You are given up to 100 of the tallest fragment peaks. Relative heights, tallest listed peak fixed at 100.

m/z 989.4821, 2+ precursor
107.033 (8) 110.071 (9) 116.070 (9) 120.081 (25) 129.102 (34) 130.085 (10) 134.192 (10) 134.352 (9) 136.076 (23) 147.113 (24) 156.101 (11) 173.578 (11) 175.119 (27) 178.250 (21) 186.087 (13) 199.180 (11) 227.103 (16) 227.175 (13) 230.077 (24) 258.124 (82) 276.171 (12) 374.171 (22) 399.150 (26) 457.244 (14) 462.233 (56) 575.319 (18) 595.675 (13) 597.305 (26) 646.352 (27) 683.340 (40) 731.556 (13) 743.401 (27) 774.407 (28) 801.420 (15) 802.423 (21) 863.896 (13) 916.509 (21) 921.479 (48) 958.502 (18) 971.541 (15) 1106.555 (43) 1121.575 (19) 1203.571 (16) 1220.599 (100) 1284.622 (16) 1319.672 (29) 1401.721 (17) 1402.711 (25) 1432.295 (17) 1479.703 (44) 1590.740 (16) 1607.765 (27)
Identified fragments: y1 +R at 175.119; y4 +GTE at 462.233; y5 +I at 575.319; y6 +A at 646.352; y7 +Q at 774.407; y8 +F at 921.479; y10 +GQ at 1106.555; y11 +N at 1220.599; y12 +V at 1319.672; y13 +C(cam) at 1479.703; y14 +Q at 1607.765; b2 +AW at 258.124; y11-NH3 at 1203.571; y14-NH3 at 1590.740; internal-GQ at 186.087; immonium F at 120.081
Putative IDs: {"AWIQC(cam)VNGQFQAIGTER": "confident"}
Error: -1.5 ppm
Termini: one end was not made by the enzyme
Order not shown by the fragments: A1-W2, G8-Q9, G14-E16

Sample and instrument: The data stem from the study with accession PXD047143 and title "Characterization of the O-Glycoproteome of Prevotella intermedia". The sample originates from Prevotella intermedia ATCC 25611 = DSM 20706. Sample conditions: strain: ATCC 25611. Protease for the digest: trypsin. What were the spectra measured on? Orbitrap Fusion Lumos.